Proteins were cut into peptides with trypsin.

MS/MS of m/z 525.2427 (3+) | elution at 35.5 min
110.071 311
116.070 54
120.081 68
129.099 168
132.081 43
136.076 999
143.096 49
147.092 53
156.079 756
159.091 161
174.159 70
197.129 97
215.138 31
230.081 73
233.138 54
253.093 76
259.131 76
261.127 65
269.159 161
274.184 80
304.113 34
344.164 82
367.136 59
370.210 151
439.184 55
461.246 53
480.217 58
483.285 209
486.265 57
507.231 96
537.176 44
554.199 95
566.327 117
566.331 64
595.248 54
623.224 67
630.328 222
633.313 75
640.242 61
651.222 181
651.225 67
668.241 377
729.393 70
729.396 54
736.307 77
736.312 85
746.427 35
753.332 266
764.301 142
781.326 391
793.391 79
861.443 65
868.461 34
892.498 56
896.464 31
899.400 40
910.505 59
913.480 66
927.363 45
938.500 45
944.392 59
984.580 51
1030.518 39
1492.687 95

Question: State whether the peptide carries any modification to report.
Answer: Yes, this peptide carries oxidation on M8.

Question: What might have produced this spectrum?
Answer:
* WDHDNIYM(+15.99)ITIH (confidence 99%)

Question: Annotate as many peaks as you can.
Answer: immonium H = 110.071; immonium Y = 136.076; y1 = 156.079; immonium W = 159.091; int. IT-H2O = 197.129; int. IT = 215.138; int. DH = 253.093; int. M(+15.99)I = 261.127; y2 = 269.159; int. HDN = 367.136; y3 = 370.210; int. HDNI = 480.217; y4 = 483.285; b4 = 554.199; y5-CH4SO = 566.331; y5 = 630.328; b5-NH3 = 651.222; b5 = 668.241; y6-CH4SO = 729.393; a6 = 753.332; b6-NH3 = 764.301; b6 = 781.326; y6 = 793.391; b7-NH3 = 927.363; b7 = 944.392